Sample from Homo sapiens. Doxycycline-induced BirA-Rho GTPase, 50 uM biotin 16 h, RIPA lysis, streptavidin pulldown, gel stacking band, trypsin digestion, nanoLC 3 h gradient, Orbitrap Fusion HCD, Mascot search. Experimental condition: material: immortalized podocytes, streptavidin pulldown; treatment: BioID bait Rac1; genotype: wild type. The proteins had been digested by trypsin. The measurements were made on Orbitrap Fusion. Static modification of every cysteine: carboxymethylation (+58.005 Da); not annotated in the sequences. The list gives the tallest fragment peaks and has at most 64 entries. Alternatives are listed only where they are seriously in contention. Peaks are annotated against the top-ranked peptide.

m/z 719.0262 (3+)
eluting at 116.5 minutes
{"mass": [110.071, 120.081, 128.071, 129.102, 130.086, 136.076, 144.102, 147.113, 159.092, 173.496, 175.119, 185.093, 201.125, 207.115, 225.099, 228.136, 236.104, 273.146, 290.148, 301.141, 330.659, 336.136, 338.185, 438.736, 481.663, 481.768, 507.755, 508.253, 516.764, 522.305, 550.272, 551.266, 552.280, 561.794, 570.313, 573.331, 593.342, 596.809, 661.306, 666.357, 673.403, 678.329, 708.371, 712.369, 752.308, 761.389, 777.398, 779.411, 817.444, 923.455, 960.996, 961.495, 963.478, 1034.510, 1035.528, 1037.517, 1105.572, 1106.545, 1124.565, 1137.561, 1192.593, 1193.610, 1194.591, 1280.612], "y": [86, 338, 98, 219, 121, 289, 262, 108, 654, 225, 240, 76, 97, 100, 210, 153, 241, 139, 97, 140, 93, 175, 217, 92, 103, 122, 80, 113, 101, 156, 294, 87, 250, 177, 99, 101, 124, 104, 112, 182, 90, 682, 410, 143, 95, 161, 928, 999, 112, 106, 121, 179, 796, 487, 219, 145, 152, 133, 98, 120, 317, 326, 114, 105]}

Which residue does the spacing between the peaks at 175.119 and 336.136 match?
The separation is 161.017, consistent with cysteine (C) with carboxymethylation at residue mass 161.015.

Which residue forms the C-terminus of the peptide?
Arginine (R).

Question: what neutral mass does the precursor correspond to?
Applying (m/z − 1.00728) × 3 yields 2154.057 Da.

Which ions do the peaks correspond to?
110.071 H immonium; 159.092 W immonium; 175.119 y1; 185.093 int. PS; 225.099 b2; 228.136 int. VQ; 330.659 y5-H2O 2+; 336.136 y2; 338.185 b3; 438.736 b9 2+; 516.764 b11-H2O 2+; 522.305 b5; 550.272 y4; 552.280 b12-H2O 2+; 593.342 b6; 596.809 b13 2+; 661.306 y5-NH3; 678.329 y5; 708.371 b7; 761.389 b8-H2O; 777.398 y6; 779.411 b8; 963.478 b10; 1034.510 y8; 1105.572 y9; 1192.593 b13

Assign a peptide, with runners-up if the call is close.
SHLLAADAPSSAAWVQTLCR - 99%

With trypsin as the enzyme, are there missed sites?
Count: 0.

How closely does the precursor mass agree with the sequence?
With a calculated m/z of 719.0249, the error comes to +1.8 ppm.

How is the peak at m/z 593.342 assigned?
m/z 593.342 represents b6, namely the first 6 residues (SHLLAA), charge 1+.

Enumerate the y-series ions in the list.
y1, y2, y4, y5, y6, y8 and y9.